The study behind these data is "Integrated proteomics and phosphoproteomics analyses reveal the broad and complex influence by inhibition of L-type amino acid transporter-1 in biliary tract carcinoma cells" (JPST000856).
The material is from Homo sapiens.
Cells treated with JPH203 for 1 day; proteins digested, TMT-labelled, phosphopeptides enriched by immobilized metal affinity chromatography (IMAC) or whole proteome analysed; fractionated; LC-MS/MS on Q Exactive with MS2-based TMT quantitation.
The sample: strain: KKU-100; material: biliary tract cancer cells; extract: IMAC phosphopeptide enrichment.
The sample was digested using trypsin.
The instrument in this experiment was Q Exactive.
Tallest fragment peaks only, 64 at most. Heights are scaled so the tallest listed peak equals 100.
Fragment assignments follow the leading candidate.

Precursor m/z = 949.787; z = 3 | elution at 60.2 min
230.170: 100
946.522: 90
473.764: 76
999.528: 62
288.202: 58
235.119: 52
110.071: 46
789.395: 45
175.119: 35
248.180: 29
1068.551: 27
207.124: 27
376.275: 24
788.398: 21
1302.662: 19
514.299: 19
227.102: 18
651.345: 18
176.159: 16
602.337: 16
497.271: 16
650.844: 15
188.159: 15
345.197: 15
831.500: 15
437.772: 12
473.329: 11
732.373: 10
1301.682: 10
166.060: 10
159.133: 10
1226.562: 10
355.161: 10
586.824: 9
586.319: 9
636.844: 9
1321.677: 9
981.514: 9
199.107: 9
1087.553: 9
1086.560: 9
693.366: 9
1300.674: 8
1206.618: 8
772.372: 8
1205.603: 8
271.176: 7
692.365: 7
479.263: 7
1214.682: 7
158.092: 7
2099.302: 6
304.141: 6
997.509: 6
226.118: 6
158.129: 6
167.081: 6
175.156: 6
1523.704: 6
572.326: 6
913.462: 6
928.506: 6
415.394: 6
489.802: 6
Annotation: 175.119: y1 | 288.202: y2 | 514.299: y4 | 732.373: y6 | 789.395: y7 | 999.528: y9 | 345.197: b1 | 831.500: b3 | 946.522: b4 | 473.764: b4^2 | 586.319: b6^2 | 1300.674: b7 | 650.844: b7^2 | 158.092: y1-NH3 | 271.176: y2-NH3 | 497.271: y4-NH3 | 772.372: y7-NH3 | 981.514: y9-H2O | 1068.551: y10-H3PO4 | 1205.603: y11-H3PO4 | 1302.662: y12-H3PO4 | 928.506: b4-H2O | 199.107: internal-PE-CO | 207.124: internal-PH-CO | 226.118: internal-PQ | 227.102: internal-PE | 235.119: internal-PH | 355.161: internal-PQE | 602.337: internal-K(tmt)ED | 110.071: Imm-H | 230.170: cleaved tag | 586.824: b6^2+i | 651.345: b7^2+i | 1301.682: b7+i
Suggested sequence: (tmt)-DK(tmt)EDPQEM(ox)PHS(ph)PLGSMPEIR (confident, 99%)
Modified residues: a TMT 6/10/11-plex tag on the N-terminus, a TMT 6/10/11-plex tag on K2, oxidation on M8 and phosphorylation on S11
Monoisotopic mass: 2846.3386 Da
Intensity explained: 75%
Bonds covered: 11 of 19
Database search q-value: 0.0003